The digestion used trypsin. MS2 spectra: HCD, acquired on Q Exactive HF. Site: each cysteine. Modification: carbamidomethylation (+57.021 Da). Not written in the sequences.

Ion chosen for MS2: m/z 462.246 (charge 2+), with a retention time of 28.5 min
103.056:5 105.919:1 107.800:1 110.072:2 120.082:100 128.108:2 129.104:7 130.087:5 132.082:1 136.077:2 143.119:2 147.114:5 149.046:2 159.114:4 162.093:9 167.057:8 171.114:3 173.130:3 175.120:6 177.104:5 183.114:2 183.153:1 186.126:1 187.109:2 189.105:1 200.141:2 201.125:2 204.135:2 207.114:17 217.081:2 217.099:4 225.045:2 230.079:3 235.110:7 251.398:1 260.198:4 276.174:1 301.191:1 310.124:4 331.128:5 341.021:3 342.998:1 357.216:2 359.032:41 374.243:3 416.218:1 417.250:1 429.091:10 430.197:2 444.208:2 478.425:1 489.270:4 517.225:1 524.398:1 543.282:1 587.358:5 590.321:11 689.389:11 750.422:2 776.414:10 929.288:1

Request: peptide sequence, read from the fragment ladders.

The precursor ion (m/z 462.246, charge 2+) has a neutral mass of 922.477 Da.

The y series goes from the C-terminus, and its starting value is water plus a proton (19.018):
y1 147.114: +128.096 = K
y2 260.198: +113.084 = L/I
y3 374.243: +114.045 = N
y4 489.270: +115.027 = D
y5 590.321: +101.051 = T
y6 689.389: +99.068 = V
y7 776.414: +87.025 = S
Final y -> MH+: 147.07 = F

The sequence assigned to this spectrum is FSVTDNLK, and its computed mass is 922.476 Da. The mass differences alone cannot distinguish L from I.

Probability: 99%
Fragment matches:
mz,ion
147.114,y1
260.198,y2
374.243,y3
489.270,y4
590.321,y5
689.389,y6
776.414,y7
235.110,b2
129.104,y1-H2O
130.087,y1-NH3
357.216,y3-NH3
217.099,b2-H2O
207.114,a2
159.114,int(SV-CO)
173.130,int(VT-CO)
183.114,int(VT-H2O)
187.109,int(SV)
201.125,int(VT)
230.079,int(DN)
331.128,int(TDN)
430.197,int(VTDN)
120.082,immonium F